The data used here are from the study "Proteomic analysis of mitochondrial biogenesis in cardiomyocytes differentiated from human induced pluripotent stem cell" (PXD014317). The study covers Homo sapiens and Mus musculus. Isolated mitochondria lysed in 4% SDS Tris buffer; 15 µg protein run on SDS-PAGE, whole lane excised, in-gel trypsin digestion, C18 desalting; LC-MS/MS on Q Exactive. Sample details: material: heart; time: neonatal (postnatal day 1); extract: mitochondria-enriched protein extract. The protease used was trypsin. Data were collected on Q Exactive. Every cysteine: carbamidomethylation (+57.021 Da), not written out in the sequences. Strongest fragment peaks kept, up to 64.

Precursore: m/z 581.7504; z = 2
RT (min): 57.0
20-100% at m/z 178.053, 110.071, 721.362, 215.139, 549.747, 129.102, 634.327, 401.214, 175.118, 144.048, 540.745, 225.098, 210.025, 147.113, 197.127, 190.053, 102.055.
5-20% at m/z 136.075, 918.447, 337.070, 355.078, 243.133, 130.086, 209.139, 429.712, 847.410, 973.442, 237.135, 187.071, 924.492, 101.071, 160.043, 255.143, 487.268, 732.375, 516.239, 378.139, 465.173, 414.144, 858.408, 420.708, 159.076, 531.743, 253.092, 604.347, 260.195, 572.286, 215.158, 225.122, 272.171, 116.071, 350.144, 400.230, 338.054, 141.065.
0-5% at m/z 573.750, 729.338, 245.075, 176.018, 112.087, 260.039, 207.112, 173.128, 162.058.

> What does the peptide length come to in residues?
Peptide length = 10 residues.

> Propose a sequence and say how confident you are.
(ac)-M(ox)DHSFSGAPR (99%)

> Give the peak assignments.
110.071 [H immonium] | 112.087 [R-17 immonium] | 162.058 [a1] | 175.118 [y1] | 190.053 [b1] | 255.143 [y2-17] | 272.171 [y2] | 378.139 [b3-64] | 400.230 [y4] | 414.144 [a3] | 420.708 [y8-18^2] | 429.712 [y8^2] | 465.173 [b4-64] | 549.747 [parent-64^2] | 634.327 [y6] | 721.362 [y7] | 858.408 [y8] | 973.442 [y9]

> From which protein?
Obscurin (Obscn, A2AAJ9, Mus musculus), residues 1 to 10.

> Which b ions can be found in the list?
b1.